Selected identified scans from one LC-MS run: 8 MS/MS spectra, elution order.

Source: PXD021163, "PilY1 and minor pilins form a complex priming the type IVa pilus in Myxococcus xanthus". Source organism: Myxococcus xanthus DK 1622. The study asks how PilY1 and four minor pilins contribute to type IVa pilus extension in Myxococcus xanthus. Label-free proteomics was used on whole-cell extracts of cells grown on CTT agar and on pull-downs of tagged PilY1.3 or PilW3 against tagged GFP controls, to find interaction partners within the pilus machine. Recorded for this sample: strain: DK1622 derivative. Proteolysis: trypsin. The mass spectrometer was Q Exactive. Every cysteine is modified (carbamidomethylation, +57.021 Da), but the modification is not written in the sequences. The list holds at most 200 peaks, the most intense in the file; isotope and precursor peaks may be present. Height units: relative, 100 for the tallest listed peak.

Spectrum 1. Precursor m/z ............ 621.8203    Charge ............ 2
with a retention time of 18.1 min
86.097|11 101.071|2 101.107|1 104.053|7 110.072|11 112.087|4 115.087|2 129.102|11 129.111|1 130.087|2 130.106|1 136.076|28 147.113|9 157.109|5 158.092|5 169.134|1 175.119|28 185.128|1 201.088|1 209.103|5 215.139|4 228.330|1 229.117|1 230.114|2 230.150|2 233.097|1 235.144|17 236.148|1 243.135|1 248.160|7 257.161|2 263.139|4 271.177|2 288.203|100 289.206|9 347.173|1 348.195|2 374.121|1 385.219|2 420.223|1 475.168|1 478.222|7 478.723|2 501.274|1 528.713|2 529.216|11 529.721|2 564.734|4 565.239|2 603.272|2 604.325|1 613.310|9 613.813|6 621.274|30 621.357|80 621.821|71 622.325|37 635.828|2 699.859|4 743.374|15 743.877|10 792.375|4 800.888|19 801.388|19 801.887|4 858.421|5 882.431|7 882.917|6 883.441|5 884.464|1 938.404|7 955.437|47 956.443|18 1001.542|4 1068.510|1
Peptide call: RVEGHNFDIR
Posterior probability: 90%
Modified residues: none
Elemental formula: C53H83N19O16
Intensity explained: 52%
Organism: Myxococcus xanthus
Observed mass: 1241.626 Da
Labelled peaks: y2 = 288.203; precursor++ = 621.821; b8 = 955.437; precursor++ iso1 = 622.325; y1 = 175.119; b8 iso1 = 956.443; L/I immonium = 86.097; H immonium = 110.072; precursor-NH3++ = 613.310; y2 iso1 = 289.206; b8++ = 478.222; b8-NH3 = 938.404; precursor-NH3++ iso1 = 613.813; y1-H2O = 157.109; y7 = 858.421; y1-NH3 = 158.092; R-NH3 immonium = 112.087; y2-NH3 = 271.177; b8++ iso1 = 478.723; b3 = 385.219; b6++ = 347.173; a1 = 129.111; internal-VE = 229.117

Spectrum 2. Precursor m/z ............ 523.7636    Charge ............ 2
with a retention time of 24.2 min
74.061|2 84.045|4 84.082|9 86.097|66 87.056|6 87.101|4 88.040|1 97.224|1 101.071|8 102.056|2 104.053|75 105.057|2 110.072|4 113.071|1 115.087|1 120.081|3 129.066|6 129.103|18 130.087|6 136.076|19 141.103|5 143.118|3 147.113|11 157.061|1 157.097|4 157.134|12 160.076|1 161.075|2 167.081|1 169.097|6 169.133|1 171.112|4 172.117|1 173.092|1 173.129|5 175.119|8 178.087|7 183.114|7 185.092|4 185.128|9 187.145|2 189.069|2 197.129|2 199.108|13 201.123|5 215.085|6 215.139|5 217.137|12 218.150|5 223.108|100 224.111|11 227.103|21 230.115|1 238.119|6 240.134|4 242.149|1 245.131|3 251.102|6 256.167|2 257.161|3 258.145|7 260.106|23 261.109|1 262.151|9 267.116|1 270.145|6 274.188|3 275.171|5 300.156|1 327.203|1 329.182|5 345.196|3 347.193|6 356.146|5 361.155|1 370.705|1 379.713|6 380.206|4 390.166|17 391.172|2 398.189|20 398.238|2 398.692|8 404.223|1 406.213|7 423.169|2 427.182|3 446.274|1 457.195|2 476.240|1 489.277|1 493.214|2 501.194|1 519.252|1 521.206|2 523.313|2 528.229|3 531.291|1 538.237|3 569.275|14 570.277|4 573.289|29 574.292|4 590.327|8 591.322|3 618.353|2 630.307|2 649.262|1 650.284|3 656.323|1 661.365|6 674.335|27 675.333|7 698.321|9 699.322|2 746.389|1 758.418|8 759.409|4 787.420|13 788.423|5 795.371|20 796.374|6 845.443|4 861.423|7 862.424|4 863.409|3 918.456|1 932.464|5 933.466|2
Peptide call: AGMITPEEAK
Posterior probability: 99%
Modified residues: none
Elemental formula: C44H75N11O16S
Intensity explained: 39%
Organism: Myxococcus xanthus
Observed mass: 1045.513 Da
Labelled peaks: M immonium = 104.053; L/I immonium = 86.097; y5 = 573.289; y6 = 674.335; b3 = 260.106; y1-H2O = 129.103; y7 = 787.420; y1 = 147.113; K-NH3 immonium = 84.082; a2 = 101.071; y6 iso1 = 675.333; b2 = 129.066; y3 = 347.193; y1-NH3 = 130.087; y2 = 218.150; y7 iso1 = 788.423; y3-H2O = 329.182; y2-NH3 = 201.123; internal-PEE = 356.146; y5 iso1 = 574.292; L/I immonium iso1 = 87.101; E-H2O immonium = 84.045; internal-PEEA = 427.182; M immonium iso1 = 105.057; internal-TPEE = 457.195; T immonium = 74.061; E immonium = 102.056; y6-H2O = 656.323; b3 iso1 = 261.109; y4 = 476.240; y8 = 918.456

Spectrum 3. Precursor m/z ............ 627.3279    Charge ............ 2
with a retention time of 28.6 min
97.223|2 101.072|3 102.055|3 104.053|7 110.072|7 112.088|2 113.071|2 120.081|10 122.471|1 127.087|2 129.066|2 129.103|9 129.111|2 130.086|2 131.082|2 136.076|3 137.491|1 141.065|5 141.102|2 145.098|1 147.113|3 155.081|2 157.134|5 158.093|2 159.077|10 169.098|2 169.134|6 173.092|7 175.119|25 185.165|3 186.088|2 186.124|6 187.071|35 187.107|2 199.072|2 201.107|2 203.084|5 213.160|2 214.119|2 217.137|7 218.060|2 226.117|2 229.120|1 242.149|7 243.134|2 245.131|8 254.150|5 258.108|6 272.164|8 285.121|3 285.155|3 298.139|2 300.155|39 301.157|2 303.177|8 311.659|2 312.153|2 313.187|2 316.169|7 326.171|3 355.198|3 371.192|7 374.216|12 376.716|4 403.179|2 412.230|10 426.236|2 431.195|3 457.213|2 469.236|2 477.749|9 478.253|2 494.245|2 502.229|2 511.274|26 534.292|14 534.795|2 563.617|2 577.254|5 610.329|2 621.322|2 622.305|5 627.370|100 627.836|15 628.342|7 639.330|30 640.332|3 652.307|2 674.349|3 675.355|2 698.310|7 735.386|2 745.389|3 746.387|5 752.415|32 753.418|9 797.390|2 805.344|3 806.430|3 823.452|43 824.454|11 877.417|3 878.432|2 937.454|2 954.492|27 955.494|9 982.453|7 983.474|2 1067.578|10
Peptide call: GELMALQHAQR
Posterior probability: 99%
Modified residues: none
Elemental formula: C52H88N18O16S
Intensity explained: 60%
Organism: Myxococcus xanthus
Observed mass: 1252.641 Da
Labelled peaks: y7 = 823.452; b3 = 300.155; b2 = 187.071; y6 = 752.415; y5 = 639.330; y8 = 954.492; y4 = 511.274; y1 = 175.119; y9++ = 534.292; y3 = 374.216; y7 iso1 = 824.454; a2 = 159.077; y9 = 1067.578; y7++ = 412.230; y8++ = 477.749; y6 iso1 = 753.418; y8 iso1 = 955.494; y2 = 303.177; internal-LM = 245.131; a3 = 272.164; M immonium = 104.053; H immonium = 110.072; internal-LMA = 316.169; internal-LQ = 242.149; internal-LM-CO = 217.137; y5-NH3 = 622.305; internal-MA = 203.084; y6++ = 376.716; Q immonium = 101.072; E immonium = 102.055; y5 iso1 = 640.332; b4 = 431.195; y7-NH3 = 806.430; y9++ iso1 = 534.795; b3 iso1 = 301.157; y8++ iso1 = 478.253; b5 = 502.229; y5-NH3++ = 311.659; y6-NH3 = 735.386; R-NH3 immonium = 112.088; y8-NH3++ = 469.236; internal-EL = 243.134; y4-NH3 = 494.245; internal-ALQ = 313.187; y1-NH3 = 158.093

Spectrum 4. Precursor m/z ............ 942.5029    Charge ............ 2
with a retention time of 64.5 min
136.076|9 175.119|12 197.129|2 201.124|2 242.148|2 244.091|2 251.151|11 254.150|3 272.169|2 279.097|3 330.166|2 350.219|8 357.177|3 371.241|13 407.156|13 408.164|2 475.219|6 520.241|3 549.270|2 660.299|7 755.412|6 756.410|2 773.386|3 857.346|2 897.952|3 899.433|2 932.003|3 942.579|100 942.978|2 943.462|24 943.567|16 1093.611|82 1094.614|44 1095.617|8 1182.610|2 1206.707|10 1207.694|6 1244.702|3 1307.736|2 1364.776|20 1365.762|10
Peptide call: YDQLGTIPLQGNNVPVR
Posterior probability: 99%
Modified residues: none
Elemental formula: C83H134N24O26
Intensity explained: 54%
Organism: Myxococcus xanthus
Observed mass: 1882.991 Da
Labelled peaks: y10 = 1093.611; y10 iso1 = 1094.614; y13 = 1364.776; y3 = 371.241; b3 = 407.156; y1 = 175.119; y11 = 1206.707; Y immonium = 136.076; y10 iso2 = 1095.617; b6-H2O = 660.299; y7 = 755.412; b2 = 279.097; b4 = 520.241; internal-DQL = 357.177; b7-H2O = 773.386; y12 = 1307.736; internal-DQ = 244.091; internal-VP = 197.129; y7 iso1 = 756.410; internal-QL = 242.148

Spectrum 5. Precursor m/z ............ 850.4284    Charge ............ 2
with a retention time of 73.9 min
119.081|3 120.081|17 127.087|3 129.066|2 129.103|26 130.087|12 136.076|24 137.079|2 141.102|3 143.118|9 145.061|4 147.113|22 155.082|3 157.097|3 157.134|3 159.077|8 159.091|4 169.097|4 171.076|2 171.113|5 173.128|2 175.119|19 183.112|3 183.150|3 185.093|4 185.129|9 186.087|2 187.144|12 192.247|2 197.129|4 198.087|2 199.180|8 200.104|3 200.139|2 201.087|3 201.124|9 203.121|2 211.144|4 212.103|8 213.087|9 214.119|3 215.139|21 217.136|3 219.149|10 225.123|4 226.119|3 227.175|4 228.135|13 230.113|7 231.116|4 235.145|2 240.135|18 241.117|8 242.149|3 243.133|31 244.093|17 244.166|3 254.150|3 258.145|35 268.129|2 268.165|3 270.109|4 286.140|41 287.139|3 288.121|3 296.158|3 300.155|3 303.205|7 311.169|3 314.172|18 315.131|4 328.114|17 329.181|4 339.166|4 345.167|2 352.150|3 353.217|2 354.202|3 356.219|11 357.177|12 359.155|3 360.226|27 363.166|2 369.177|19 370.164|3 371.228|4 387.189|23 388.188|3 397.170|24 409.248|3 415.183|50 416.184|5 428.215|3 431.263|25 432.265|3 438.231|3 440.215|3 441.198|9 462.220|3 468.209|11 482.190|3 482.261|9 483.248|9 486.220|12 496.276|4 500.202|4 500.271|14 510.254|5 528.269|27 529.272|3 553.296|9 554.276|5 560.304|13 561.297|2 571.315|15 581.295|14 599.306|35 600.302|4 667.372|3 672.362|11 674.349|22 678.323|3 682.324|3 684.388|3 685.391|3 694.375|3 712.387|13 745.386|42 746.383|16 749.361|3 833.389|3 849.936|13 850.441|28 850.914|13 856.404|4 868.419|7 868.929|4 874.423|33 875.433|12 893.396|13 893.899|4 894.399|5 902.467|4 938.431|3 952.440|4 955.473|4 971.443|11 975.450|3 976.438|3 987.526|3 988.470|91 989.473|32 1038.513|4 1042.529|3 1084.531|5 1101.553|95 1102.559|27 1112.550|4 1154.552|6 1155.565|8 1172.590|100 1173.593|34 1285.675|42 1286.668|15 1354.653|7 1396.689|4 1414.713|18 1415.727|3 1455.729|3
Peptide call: LGDELAQERLADVDR
Posterior probability: 90%
Modified residues: none
Elemental formula: C70H118N22O27
Intensity explained: 38%
Organism: Myxococcus xanthus
Observed mass: 1698.842 Da
Labelled peaks: y10 = 1172.590; y9 = 1101.553; b4 = 415.183; y11 = 1285.675; b3 = 286.140; b6 = 599.306; a3 = 258.145; y10 iso1 = 1173.593; y9 iso1 = 1102.559; b5 = 528.269; b4-H2O = 397.170; a4 = 387.189; y1 = 175.119; internal-ELA = 314.172; y12 = 1414.713; y11 iso1 = 1286.668; a5 = 500.271; b6-H2O = 581.295; a2 = 143.118; y10-NH3 = 1155.565; b2 = 171.113; b5-H2O = 510.254; y9-NH3 = 1084.531; b4 iso1 = 416.184; b8 = 856.404; y12 iso1 = 1415.727; internal-LAD = 300.155; internal-ELA-H2O = 296.158; b5 iso1 = 529.272; b3-H2O = 268.129

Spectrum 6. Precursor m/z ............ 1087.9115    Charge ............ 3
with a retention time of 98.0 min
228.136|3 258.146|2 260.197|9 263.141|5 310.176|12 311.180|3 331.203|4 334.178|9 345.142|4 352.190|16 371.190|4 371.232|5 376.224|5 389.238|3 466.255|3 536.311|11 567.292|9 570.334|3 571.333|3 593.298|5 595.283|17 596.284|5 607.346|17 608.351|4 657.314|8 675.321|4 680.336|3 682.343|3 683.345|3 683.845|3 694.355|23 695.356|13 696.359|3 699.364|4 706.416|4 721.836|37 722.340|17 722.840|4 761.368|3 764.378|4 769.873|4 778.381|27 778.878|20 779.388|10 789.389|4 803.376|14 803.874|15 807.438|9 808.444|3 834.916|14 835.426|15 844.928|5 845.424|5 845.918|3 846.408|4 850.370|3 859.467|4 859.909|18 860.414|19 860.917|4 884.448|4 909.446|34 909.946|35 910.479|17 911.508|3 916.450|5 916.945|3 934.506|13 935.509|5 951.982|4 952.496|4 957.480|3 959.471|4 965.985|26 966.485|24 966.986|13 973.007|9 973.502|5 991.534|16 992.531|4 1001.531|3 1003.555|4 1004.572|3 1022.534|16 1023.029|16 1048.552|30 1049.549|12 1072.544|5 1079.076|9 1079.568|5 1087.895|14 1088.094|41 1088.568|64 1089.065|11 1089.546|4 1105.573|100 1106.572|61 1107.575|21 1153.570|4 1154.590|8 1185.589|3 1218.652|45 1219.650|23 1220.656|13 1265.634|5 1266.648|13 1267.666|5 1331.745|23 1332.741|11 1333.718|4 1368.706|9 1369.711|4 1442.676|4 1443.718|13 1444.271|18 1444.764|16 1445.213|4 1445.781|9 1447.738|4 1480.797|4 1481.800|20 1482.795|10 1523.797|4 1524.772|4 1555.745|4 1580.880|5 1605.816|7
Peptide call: VIYPGLTSHPDHATAQELLLGGGPMVAFEIK
Posterior probability: 90%
Modified residues: none
Elemental formula: C149H233N37O43S
Intensity explained: 44%
Organism: Myxococcus xanthus
Observed mass: 3260.713 Da
Labelled peaks: y11 = 1105.573; y11 iso1 = 1106.572; y12 = 1218.652; b17++ iso1 = 909.946; b17++ = 909.446; y10 = 1048.552; b18++ = 965.985; b18++ iso1 = 966.485; y13 = 1331.745; y12 iso1 = 1219.650; y11 iso2 = 1107.575; y5 = 607.346; b19++ = 1022.534; b19++ iso1 = 1023.029; y9 = 991.534; y8 = 934.506; b18++ iso2 = 966.986; y12 iso2 = 1220.656; y10 iso1 = 1049.549; y4 = 536.311; y13 iso1 = 1332.741; b20++ = 1079.076; y2 = 260.197; b16++ = 844.928; b16++ iso1 = 845.424; y8 iso1 = 935.509; b3 = 376.224; y3-H2O = 371.232; y9 iso1 = 992.531; y6 = 706.416; y5 iso1 = 608.351; internal-PMVAFE = 675.321; b18-NH3++ = 957.480; b16++ iso2 = 845.918; y3 = 389.238; internal-LGG = 228.136

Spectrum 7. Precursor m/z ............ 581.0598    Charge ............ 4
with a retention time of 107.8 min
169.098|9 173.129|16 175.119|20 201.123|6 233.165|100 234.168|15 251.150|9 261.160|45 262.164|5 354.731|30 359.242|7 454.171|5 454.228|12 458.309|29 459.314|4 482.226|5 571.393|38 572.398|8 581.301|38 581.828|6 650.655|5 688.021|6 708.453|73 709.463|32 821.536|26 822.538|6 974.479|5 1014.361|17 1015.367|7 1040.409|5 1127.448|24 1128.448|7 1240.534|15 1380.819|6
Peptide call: IFISGGDHDMAENIIHLVLAR
Posterior probability: 90%
Modified residues: none
Elemental formula: C103H165N29O30S
Intensity explained: 68%
Organism: Myxococcus xanthus
Observed mass: 2320.210 Da
Labelled peaks: a2 = 233.165; y6 = 708.453; b2 = 261.160; y5 = 571.393; y6++ = 354.731; y4 = 458.309; y7 = 821.536; y1 = 175.119; internal-IS-CO = 173.129; a2 iso1 = 234.168; internal-IH = 251.150; y5 iso1 = 572.398; y3 = 359.242; internal-IS = 201.123; y7 iso1 = 822.538; b2 iso1 = 262.164; y4 iso1 = 459.314

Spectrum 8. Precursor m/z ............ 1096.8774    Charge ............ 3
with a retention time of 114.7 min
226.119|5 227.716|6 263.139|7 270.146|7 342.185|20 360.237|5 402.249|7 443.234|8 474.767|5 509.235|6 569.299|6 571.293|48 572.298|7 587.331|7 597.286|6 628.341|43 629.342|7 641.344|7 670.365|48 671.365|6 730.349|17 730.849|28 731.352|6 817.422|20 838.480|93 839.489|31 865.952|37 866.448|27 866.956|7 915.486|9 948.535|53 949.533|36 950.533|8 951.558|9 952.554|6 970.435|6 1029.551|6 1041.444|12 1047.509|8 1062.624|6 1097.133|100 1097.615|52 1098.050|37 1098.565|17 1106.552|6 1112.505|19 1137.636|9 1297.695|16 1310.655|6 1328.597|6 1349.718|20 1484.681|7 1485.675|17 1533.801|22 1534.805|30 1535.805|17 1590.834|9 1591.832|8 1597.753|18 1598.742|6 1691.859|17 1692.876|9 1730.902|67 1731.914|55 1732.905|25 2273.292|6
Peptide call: HDGTLDSLMAASEGVITGPSPDWLPLPEGGLR
Posterior probability: 90%
Modified residues: none
Elemental formula: C144H226N38O48S
Intensity explained: 31%
Organism: Myxococcus xanthus
Observed mass: 3287.610 Da
Labelled peaks: y8 = 838.480; y6 = 628.341; y8 iso1 = 839.489; y14 iso1 = 1534.805; y14 = 1533.801; y12 = 1349.718; b11 = 1112.505; b16 = 1597.753; y16 = 1691.859; y14 iso2 = 1535.805; y9 = 951.558; y10 = 1137.636; y15 = 1590.834; y16 iso1 = 1692.876; y15 iso1 = 1591.832; b15 = 1484.681; y4 = 402.249; y6 iso1 = 629.342; b13 = 1328.597; b9 = 970.435; y9 iso1 = 952.554